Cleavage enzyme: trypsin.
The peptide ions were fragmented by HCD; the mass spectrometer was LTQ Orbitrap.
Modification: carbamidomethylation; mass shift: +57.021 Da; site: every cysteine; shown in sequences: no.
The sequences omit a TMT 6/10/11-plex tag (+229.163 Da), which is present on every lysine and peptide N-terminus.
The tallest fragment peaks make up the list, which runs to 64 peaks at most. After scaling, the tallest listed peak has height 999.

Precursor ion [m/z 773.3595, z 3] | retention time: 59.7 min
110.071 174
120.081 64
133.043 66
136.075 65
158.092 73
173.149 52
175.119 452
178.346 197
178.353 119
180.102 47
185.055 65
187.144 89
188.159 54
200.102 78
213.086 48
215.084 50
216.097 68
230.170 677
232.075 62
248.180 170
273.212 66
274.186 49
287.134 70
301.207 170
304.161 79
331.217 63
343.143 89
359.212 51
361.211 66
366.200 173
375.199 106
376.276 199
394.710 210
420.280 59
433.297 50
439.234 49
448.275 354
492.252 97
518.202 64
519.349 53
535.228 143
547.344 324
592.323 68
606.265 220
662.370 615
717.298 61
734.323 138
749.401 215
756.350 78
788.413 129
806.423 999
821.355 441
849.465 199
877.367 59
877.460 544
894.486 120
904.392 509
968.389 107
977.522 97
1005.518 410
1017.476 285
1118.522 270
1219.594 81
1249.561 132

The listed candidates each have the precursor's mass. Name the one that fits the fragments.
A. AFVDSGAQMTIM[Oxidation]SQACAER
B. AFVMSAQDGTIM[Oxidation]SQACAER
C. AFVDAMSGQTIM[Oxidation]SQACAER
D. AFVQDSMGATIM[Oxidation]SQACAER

The answer is A, AFVDSGAQMTIM[Oxidation]SQACAER. Matching the b and y ions to the spectrum gives 16 for A, 11 for B, 12 for C and 12 for D.

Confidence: confident
Marked peaks:
* 806.423 = b6
* 230.170 = intact tag
* 662.370 = b4
* 877.460 = b7
* 904.392 = y8-CH4SO
* 175.119 = y1
* 821.355 = y7
* 1005.518 = b8
* 448.275 = b2
* 547.344 = b3
* 1017.476 = y9-CH4SO
* 1118.522 = y10-CH4SO
* 606.265 = y5
* 749.401 = b5
* 849.465 = a7
* 301.207 = b1
* 535.228 = y4
* 734.323 = y6
* 1249.561 = y11-CH4SO
* 788.413 = b6-H2O
* 968.389 = y8
* 375.199 = y3
* 977.522 = a8
* 1219.594 = b10-H2O
* 304.161 = y2
* 200.102 = int(AQ)
* 158.092 = y1-NH3
* 287.134 = y2-NH3
* 216.097 = int(SQ)
* 133.043 = imm C(cam)
* 273.212 = a1
* 120.081 = imm F
* 518.202 = y4-NH3
* 232.075 = int(AC)
* 717.298 = y6-NH3
* 420.280 = a2
* 877.367 = y16-H2O++
* 519.349 = a3